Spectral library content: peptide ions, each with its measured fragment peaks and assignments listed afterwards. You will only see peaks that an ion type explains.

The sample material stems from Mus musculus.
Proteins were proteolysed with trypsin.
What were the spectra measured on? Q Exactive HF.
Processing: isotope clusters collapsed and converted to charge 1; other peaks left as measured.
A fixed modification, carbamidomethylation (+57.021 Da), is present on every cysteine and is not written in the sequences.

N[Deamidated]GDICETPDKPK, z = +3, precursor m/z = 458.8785
974.4620=3 <y8>
814.4306=5 <y7>
685.3873=10 <y6>
584.3399=57 <y5>
561.1981=2 <b5>
533.2028=3 <a5>
487.7337=11 <y8^2+>
487.2873=7 <y4>
478.7289=2 <y8-H2O^2+>
401.1667=10 <b4>
391.1280=10 <int CET>
373.1717=11 <a4>
372.2603=11 <y3>
341.1817=20 <int PDK>
334.1923=3 <y6-H2O^2+>
292.6732=12 <y5^2+>
288.0824=32 <b3>
244.1655=33 <y2>
226.1550=14 <y2-H2O>
173.0557=20 <b2>
147.1129=18 <y1>
145.0608=17 <a2>
133.0431=16 <C(cam) immonium>
130.0863=12 <y1-NH3>
129.1023=100 <y1-H2O>
102.0554=18 <E immonium>
Match probability: 0.98